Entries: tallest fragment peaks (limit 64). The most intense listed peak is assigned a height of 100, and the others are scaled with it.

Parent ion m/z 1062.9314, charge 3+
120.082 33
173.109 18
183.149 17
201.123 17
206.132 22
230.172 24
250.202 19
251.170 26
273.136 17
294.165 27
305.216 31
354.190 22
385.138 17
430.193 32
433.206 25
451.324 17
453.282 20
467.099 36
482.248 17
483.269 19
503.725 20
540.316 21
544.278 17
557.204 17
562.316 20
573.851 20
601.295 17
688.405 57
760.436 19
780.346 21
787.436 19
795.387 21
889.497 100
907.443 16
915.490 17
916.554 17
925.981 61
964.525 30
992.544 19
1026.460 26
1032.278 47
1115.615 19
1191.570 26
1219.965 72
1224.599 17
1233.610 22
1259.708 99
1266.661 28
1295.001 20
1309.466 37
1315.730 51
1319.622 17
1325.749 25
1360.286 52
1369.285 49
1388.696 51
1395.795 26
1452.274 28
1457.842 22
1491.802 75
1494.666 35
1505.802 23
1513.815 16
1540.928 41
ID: [+304.2071]-FSTFAGSITGPLYTHRPPITISSK[+304.2071]
Reliability: fairly high
PTMs: a TMTpro tag on the N-terminus and a TMTpro tag on K24
Monoisotopic mass: 3185.7734 Da
Source protein: Neurofilament medium polypeptide (NEFM, P07197)
Taxon: Homo sapiens
Order not fixed by the main ion series: F1-F4, A5-G6, S7-I8, T9-Y13, T14-R16, P17-S23
Peak assignments: 120.08 [F immonium], 305.22 [whole tag], 451.32 [y1], 573.85 [y8 2+], 787.44 [b4], 915.49 [b6], 1115.62 [b8], 1315.73 [y22-H2O 2+], 1540.93 [y11]

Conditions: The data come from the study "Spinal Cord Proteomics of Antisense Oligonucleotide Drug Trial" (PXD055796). The sample was obtained from Homo sapiens. Urea lysis, LysC/trypsin digestion, HLB desalting, TMT labelling with a pooled internal standard per batch, high-pH reversed-phase offline fractionation, nano C18 180-min gradient, data-dependent HCD MS/MS on Orbitrap Astral. Sample details: run type: fraction series; material: spinal cord tissue; extract: high-pH reversed-phase peptide fraction; fraction: 56. Digestion was done with trypsin. Note that the data were acquired on Orbitrap Astral with HCD fragmentation.